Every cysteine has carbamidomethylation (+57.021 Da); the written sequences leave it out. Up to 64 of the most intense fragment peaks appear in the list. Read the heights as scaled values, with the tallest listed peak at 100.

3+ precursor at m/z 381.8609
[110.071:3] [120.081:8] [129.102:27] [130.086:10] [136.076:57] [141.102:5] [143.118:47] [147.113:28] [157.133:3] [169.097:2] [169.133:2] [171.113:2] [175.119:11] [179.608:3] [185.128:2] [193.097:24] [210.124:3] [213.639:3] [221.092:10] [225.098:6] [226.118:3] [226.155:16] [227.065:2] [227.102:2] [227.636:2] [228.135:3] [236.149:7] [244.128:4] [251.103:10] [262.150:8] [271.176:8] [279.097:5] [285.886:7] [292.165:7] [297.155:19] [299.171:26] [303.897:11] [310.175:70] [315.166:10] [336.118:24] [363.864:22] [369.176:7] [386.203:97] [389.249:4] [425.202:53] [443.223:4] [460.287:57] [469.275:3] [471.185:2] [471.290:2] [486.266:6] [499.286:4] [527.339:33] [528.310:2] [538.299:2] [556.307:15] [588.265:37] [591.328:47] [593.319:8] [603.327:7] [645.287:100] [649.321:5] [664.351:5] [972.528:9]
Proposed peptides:
1) DKAALGYDYK [99%]
Modified residues: none | Elemental formula: C52H78N12O17 | Calculated monoisotopic mass: 1142.5608 Da | Mass error: +0.1 ppm | Share of listed intensity explained: 67% | Bonds covered: 8 of 9 | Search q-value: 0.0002 | From protein: Hematopoietic lineage cell-specific protein (Hcls1, P49710) | Location: 169-178 | Species: Mus musculus
Matched peaks:
[110.071:3] [?] [120.081:8] [?] [129.102:27] [y1-H2O] [130.086:10] [y1-NH3] [136.076:57] [imm. Y] [141.102:5] [?] [143.118:47] [internal LG-CO] [147.113:28] [y1] [157.133:3] [internal AL-CO] [169.097:2] [?] [169.133:2] [?] [171.113:2] [internal LG] [175.119:11] [?] [179.608:3] [?] [185.128:2] [internal AL] [193.097:24] [internal GY-CO] [210.124:3] [?] [213.639:3] [?] [221.092:10] [internal GY] [225.098:6] [?] [226.118:3] [b2-H2O] [226.155:16] [?] [227.065:2] [?] [227.102:2] [b2-NH3] [227.636:2] [?] [228.135:3] [?] [236.149:7] [?] [244.128:4] [b2] [251.103:10] [internal YD-CO] [262.150:8] [?] [271.176:8] [internal KAA] [279.097:5] [internal YD] [285.886:7] [?] [292.165:7] [y2-H2O] [297.155:19] [b3-H2O] [299.171:26] [?] [303.897:11] [?] [310.175:70] [y2] [315.166:10] [b3] [336.118:24] [internal GYD] [363.864:22] [?] [369.176:7] [b4-NH3] [386.203:97] [b4] [389.249:4] [?] [425.202:53] [y3] [443.223:4] [?] [460.287:57] [?] [469.275:3] [?] [471.185:2] [?] [471.290:2] [a5] [486.266:6] [?] [499.286:4] [b5] [527.339:33] [?] [528.310:2] [a6] [538.299:2] [b6-H2O] [556.307:15] [b6] [588.265:37] [y4] [591.328:47] [?] [593.319:8] [?] [603.327:7] [?] [645.287:100] [y5] [649.321:5] [?] [664.351:5] [?] [972.528:9] [?]

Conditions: The sample originates from Mus musculus. Conditions of this sample: material: CD4+ effector T cells; extract: Strep-Tactin affinity purification of PD-1 complexes. Cleaved with trypsin. Acquisition instrument: Orbitrap Fusion Lumos. Processing: isotope clusters collapsed and converted to charge 1; other peaks left as measured.